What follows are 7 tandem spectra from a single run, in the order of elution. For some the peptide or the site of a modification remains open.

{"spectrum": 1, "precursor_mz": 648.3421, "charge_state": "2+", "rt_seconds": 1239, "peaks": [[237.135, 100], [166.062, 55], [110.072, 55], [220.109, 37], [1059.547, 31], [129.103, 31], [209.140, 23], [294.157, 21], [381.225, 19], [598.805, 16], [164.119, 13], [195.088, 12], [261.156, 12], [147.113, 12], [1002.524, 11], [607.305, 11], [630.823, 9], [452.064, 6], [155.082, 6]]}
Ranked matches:
1. VHGPGIQSGTTNK [secure, 99%]
Intensity explained: 71%; Source protein: Filamin A (FLNA, F7BH02); Organism: Equus caballus; Observed mass: 1294.670 Da
Peak identities: y1 at 147.113; y2 at 261.156; y6 at 607.305; y10 at 1002.524; y11 at 1059.547; y12++ at 598.805; b2 at 237.135; b3 at 294.157; y1-H2O at 129.103; a2 at 209.140; int. GP at 155.082; int. HG at 195.088; imm(H) at 110.072

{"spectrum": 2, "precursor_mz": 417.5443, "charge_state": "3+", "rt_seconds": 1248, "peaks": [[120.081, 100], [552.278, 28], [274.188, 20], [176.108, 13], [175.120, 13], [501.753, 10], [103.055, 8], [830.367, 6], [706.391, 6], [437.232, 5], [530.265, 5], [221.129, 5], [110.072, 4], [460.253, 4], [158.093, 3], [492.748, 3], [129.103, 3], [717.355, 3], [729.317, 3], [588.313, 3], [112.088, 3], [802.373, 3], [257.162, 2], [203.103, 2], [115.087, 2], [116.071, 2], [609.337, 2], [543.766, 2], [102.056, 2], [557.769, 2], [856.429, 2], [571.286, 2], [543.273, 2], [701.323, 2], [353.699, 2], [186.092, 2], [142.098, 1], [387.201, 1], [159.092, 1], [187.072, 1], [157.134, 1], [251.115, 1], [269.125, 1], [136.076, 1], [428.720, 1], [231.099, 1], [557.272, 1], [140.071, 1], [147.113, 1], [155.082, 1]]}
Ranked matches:
1. FTEREQGEVR [secure, 99%]
Intensity explained: 74%; Source protein: Ubiquitin carboxyl-terminal hydrolase isozyme L1 (UCHL1, Q9GM50); Organism: Equus caballus; Observed mass: 1249.611 Da
Peak identities: y1 at 175.120; y2 at 274.188; y4 at 460.253; y5 at 588.313; y6 at 717.355; y7++ at 437.232; y8++ at 501.753; y9++ at 552.278; y1-NH3 at 158.093; y2-NH3 at 257.162; y5-NH3 at 571.286; y7-NH3 at 856.429; y7-NH3++ at 428.720; y8-H2O++ at 492.748; y9-H2O++ at 543.273; y9-NH3++ at 543.766; a2 at 221.129; int. GE at 187.072; int. TE-CO at 203.103; int. TE at 231.099; int. TER at 387.201; imm(E) at 102.056; imm(R-NH3) at 112.088; imm(F) at 120.081

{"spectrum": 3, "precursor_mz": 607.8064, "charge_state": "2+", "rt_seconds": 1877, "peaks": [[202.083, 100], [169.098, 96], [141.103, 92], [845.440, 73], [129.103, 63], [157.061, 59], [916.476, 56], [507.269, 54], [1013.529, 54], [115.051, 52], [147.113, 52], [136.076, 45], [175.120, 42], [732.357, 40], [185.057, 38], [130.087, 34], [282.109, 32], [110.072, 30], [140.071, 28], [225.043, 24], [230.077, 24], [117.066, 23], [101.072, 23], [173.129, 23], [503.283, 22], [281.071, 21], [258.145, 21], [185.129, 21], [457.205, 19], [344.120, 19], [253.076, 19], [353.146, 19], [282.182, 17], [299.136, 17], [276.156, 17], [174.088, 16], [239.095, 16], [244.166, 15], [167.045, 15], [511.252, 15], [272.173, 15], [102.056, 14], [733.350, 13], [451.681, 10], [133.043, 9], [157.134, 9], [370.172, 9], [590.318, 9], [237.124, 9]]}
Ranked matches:
1. SNPALNDNLEK [secure, 99%]
Intensity explained: 68%; Source protein: Chloride intracellular channel protein 1 (CLIC1, F6ZHQ5); Organism: Equus caballus; Observed mass: 1213.598 Da
Peak identities: y1 at 147.113; y2 at 276.156; y4 at 503.283; y6 at 732.357; y7 at 845.440; y8 at 916.476; y9 at 1013.529; y9++ at 507.269; b2 at 202.083; b3 at 299.136; b4 at 370.172; y1-H2O at 129.103; y1-NH3 at 130.087; y2-H2O at 258.145; b2-NH3 at 185.057; b3-NH3 at 282.109; b4-NH3 at 353.146; a2 at 174.088; int. PA-CO at 141.103; int. AL-CO at 157.134; int. PA at 169.098; int. AL at 185.129; int. ND at 230.077; int. PAL at 282.182; int. NDN at 344.120; int. LNDN at 457.205; int. PALND at 511.252; imm(E) at 102.056

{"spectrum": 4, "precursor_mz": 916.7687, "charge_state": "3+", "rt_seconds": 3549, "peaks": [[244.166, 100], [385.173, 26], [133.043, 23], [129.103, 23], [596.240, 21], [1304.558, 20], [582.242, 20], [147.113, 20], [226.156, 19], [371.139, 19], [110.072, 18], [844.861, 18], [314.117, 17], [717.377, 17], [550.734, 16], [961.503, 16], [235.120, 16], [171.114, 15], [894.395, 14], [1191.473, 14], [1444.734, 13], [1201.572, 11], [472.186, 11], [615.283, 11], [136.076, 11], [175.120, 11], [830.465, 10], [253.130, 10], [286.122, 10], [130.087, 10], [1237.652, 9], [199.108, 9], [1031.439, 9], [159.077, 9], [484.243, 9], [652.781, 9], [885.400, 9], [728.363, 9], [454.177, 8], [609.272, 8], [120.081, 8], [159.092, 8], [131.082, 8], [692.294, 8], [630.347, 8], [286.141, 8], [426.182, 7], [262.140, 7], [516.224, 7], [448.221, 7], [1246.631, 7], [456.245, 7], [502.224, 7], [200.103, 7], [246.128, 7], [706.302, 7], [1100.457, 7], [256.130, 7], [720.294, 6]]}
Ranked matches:
1. C(+39.99)GLGTPHTSHC(+57.02)LPTGEVMISTLGDPK [favoured, 70%]
Observed mass: 2747.284 Da
Peak identities: y1 at 147.113; y2 at 244.166; y6 at 630.347; y7 at 717.377; y8 at 830.465; y9 at 961.503; y12 at 1246.631; y14 at 1444.734; b3 at 314.117; b4 at 371.139; b5 at 472.186; b7 at 706.302; b10 at 1031.439; b10++ at 516.224; b11 at 1191.473; b11++ at 596.240; b12 at 1304.558; b12++ at 652.781; b16++ at 844.861; y1-H2O at 129.103; y1-NH3 at 130.087; y2-H2O at 226.156; b5-H2O at 454.177; b13-H2O++ at 692.294; b17-H2O++ at 885.400; a3 at 286.122; int. GT-CO at 131.082; int. GT at 159.077; int. GL at 171.114; int. TP at 199.108; int. PH at 235.120; int. GTP at 256.130; int. GEV at 286.141; int. PTGE at 385.173; int. PTGEV at 484.243; int. PTGEVM at 615.283; int. PHTSHC(+57.02) at 720.294; imm(H) at 110.072; imm(C(cam)) at 133.043

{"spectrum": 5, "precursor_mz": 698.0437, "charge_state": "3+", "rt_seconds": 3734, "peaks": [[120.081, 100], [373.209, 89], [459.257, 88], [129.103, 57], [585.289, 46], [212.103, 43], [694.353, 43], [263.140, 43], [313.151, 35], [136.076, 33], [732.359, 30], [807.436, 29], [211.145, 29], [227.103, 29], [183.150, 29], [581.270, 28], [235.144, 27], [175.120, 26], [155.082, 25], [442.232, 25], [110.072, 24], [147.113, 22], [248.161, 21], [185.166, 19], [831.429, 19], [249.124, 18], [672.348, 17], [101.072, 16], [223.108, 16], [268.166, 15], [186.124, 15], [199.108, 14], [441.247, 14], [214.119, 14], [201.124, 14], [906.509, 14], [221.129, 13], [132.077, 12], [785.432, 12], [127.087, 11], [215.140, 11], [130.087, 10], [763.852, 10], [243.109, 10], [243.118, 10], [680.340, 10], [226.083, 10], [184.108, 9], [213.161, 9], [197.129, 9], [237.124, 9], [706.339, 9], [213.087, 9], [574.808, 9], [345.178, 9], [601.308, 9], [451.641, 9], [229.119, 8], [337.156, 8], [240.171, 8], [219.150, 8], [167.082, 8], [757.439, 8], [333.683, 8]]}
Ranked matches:
1. IDTHNIIVNQLVFPDPEK [secure, 99%]
Intensity explained: 40%; Source protein: Guided entry of tail-anchored proteins factor 3, ATPase (GET3, A0A9L0RZ94); Organism: Equus caballus; Observed mass: 2091.109 Da
Peak identities: y1 at 147.113; y3 at 373.209; y5 at 585.289; y6 at 732.359; y7 at 831.429; b2 at 229.119; b5 at 581.270; b6 at 694.353; b7 at 807.436; b8 at 906.509; b10++ at 574.808; y1-H2O at 129.103; y1-NH3 at 130.087; a2 at 201.124; imm(Q) at 101.072; imm(H) at 110.072; imm(F) at 120.081

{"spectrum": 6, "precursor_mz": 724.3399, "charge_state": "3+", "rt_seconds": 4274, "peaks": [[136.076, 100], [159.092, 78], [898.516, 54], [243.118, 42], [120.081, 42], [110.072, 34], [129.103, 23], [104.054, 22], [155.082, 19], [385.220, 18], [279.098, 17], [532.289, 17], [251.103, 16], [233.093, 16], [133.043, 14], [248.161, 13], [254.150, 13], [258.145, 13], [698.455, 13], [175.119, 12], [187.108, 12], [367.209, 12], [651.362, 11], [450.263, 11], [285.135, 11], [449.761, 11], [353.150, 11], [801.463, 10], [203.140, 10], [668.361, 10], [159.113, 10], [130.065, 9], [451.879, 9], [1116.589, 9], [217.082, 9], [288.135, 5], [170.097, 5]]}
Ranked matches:
1. YDWTSELC(+57.02)SMPGVIFHTK [probable, 90%]
Intensity explained: 77%; Observed mass: 2169.998 Da
Peak identities: y2 at 248.161; y3 at 385.220; y4 at 532.289; y7 at 801.463; y8 at 898.516; y8++ at 449.761; y10 at 1116.589; b2 at 279.098; y1-H2O at 129.103; y3-H2O at 367.209; a2 at 251.103; int. PG at 155.082; int. SE at 217.082; int. PGV at 254.150; int. FH at 285.135; int. WT at 288.135; int. PGVIFH at 651.362; imm(M) at 104.054; imm(H) at 110.072; imm(F) at 120.081; imm(C(cam)) at 133.043; imm(Y) at 136.076; imm(W) at 159.092; y8++ isotope at 450.263

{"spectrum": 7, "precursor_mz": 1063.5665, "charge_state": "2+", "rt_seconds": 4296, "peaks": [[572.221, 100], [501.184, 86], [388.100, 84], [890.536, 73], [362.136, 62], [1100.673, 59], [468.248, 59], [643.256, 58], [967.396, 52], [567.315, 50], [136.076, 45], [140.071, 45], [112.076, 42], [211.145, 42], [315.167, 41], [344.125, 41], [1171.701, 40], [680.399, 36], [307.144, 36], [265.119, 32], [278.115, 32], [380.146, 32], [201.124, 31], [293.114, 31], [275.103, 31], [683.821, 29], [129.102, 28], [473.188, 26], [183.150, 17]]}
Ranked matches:
1. EYSINYGQAPLPLLVGYTK [probable, 90%]
Intensity explained: 55%; Source protein: Vitamin D-binding protein (GC, F6T0P6); Organism: Equus caballus; Observed mass: 2125.118 Da
Peak identities: y4 at 468.248; y5 at 567.315; y6 at 680.399; y8 at 890.536; y10 at 1100.673; y11 at 1171.701; b2 at 293.114; b3 at 380.146; y1-H2O at 129.102; b2-H2O at 275.103; b3-H2O at 362.136; a2 at 265.119; int. PL-CO at 183.150; int. SI at 201.124; int. PL at 211.145; int. NY at 278.115; int. SIN at 315.167; imm(Y) at 136.076

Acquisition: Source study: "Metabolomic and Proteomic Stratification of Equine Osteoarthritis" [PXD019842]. Species sampled: Equus caballus. Recorded for this sample: material: synovial fluid; extract: ProteoMiner depleted. Digest: trypsin. The measurements were made on Q Exactive.